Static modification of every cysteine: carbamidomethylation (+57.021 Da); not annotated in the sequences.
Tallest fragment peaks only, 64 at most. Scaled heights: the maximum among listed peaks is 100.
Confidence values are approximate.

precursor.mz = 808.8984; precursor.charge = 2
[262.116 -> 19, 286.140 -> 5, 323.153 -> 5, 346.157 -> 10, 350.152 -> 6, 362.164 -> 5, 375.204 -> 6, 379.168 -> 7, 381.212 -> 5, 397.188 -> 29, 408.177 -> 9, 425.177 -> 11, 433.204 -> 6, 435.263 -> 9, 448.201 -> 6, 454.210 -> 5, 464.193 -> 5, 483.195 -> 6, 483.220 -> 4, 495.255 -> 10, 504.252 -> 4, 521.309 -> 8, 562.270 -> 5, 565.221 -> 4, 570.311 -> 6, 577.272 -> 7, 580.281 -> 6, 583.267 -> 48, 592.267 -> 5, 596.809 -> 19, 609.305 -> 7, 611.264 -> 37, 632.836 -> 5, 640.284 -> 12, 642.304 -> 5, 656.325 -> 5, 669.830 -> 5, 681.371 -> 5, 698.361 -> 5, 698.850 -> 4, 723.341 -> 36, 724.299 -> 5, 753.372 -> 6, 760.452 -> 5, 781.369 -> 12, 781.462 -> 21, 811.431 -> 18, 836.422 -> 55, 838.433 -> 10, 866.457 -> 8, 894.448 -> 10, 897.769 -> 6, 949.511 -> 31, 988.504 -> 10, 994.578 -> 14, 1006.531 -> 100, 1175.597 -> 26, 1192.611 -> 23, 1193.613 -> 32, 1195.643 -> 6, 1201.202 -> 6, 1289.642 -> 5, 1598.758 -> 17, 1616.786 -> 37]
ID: GFGYWGILNNNAYK - 99%
Error: +2.4 ppm; Taxon: Flavobacterium johnsoniae; Measured neutral mass: 1615.782 Da; Order taken from the database: G1-G3, A12-K14
Annotated peaks:
1006.53,y9
836.42,y7
583.27,a5
611.26,b5
1616.79,parent
723.34,y6
1193.61,y10 iso1
949.51,y8
397.19,a4
1175.60,y10-NH3
1192.61,y10
596.81,y10++
262.12,b3
781.37,b7
425.18,b4
495.26,y4
894.45,b8
866.46,a8
609.31,y5
350.15,internal-YW
753.37,a7
464.19,internal-GYWG
592.27,y5-NH3
381.21,y3
669.83,y11-NH3++

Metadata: Biological source: Flavobacterium johnsoniae. Enzymatic digestion was performed using trypsin. Spectra from timsTOF Pro.